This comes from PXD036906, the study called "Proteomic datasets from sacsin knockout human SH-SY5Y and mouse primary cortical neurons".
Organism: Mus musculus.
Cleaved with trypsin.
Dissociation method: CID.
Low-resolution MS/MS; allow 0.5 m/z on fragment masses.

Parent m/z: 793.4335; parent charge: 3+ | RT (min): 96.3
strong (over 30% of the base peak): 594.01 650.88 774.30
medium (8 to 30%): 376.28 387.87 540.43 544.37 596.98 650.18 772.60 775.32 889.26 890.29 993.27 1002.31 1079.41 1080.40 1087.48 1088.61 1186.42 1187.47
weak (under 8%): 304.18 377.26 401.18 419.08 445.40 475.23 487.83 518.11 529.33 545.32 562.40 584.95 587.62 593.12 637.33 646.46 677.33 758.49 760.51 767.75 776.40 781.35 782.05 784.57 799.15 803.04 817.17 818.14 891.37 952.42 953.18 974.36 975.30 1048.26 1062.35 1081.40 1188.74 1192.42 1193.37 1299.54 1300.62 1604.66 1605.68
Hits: {"[+229.1629]-ISVGSDADLVIW[+3.9949]DPDSVK[+229.1629]": 0.90}
Modifications: a TMT 6/10/11-plex tag on the N-terminus, oxidation to kynurenine on W12 and a TMT 6/10/11-plex tag on K18
Elemental formula: C100[13C]8H174N22[15N]2O35
Bonds covered: 12 of 17
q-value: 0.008
Organism: Mus musculus
Measured neutral mass: 2377.279 Da
Peaks accounted for: {"376.28": "y1", "377.26": "y1 isotope", "387.87": "y5 2+", "475.23": "y2", "529.33": "b3", "540.43": "y7 2+", "544.37": "b9 2+", "562.40": "y3", "594.01": "b10 2+", "596.98": "y8 2+", "637.33": "y9-H2O 2+", "646.46": "y9 2+", "650.18": "b11 2+", "677.33": "y4", "760.51": "y11 2+", "774.30": "y5", "775.32": "y5 isotope", "803.04": "b13 2+", "889.26": "y6", "890.29": "y6 isotope", "952.42": "b16 2+", "974.36": "b8", "975.30": "b8 isotope", "993.27": "b17-H2O 2+ or b17-NH3 2+", "1002.31": "b17 2+", "1062.35": "y7-NH3", "1079.41": "y7", "1080.40": "y7 isotope", "1087.48": "b9", "1088.61": "b9 isotope", "1186.42": "b10", "1187.47": "b10 isotope", "1192.42": "y8", "1193.37": "y8 isotope", "1299.54": "b11", "1604.66": "b13"}